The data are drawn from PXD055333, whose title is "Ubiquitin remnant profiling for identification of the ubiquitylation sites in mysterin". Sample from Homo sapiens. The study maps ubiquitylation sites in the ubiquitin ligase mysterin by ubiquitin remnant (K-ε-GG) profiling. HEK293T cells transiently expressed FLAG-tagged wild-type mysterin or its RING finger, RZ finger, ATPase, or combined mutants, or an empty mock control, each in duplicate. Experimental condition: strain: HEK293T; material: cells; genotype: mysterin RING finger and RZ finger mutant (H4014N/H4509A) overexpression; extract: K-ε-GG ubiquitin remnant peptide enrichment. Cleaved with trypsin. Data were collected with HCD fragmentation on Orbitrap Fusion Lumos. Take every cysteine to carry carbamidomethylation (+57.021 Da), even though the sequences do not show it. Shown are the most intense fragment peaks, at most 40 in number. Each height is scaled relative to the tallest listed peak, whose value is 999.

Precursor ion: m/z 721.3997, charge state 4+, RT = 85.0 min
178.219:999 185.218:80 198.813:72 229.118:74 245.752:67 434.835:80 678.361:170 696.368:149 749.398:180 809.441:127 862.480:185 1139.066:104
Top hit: DLKPQNLLIDDK(+114.04)GTIK(+114.04)LADFGLAR
Probability: 35%
Alternatives: none of these - 65%
Observed mass: 2881.570 Da
Interpreted peaks:
- 862.48: y8+
- 749.40: y7+
- 678.36: y6+
- 696.37: b6+
- 809.44: b7+
- 229.12: b2+